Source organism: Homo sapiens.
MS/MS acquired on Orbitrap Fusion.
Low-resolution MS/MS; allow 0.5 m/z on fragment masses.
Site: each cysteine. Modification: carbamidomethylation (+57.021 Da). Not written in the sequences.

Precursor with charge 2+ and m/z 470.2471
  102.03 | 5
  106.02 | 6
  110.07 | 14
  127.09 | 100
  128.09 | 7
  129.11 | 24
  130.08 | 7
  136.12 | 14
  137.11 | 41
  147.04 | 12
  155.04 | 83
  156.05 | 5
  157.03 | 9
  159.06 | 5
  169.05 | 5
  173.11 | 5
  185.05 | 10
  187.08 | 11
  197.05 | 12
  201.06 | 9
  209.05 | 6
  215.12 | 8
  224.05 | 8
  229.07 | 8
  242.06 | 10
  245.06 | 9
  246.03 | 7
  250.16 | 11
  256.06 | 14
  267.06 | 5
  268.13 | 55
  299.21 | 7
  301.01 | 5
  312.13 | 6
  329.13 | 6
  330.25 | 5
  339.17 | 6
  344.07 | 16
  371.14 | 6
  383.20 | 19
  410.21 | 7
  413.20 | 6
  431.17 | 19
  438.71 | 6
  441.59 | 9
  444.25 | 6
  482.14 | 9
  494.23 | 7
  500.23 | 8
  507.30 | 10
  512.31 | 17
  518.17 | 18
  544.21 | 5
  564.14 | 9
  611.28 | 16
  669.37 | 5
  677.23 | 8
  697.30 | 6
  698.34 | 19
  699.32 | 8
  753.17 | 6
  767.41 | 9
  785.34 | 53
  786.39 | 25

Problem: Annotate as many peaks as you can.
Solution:
268.13	y2 +IK[Label:13C(6)15N(2)]
383.20	y3 +D
512.31	y4 +E
611.28	y5 +V
698.34	y6 +S
785.34	y7 +S
242.06	b3 +GPS
329.13	b4 +S
250.16	y2-H2O
494.23	y4-H2O
224.05	b3-H2O
410.21	b5-H2O
127.09	a2
137.11	y1-H2O or b2-H2O
155.04	y1 or b2
699.32	y6 iso1
786.39	y7 iso1

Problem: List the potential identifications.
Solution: GPSSVEDIK[Label:13C(6)15N(2)], very high

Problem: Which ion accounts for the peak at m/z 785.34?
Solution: m/z 785.34 = y7; the last 7 residues (SSVEDIK), charge 1+.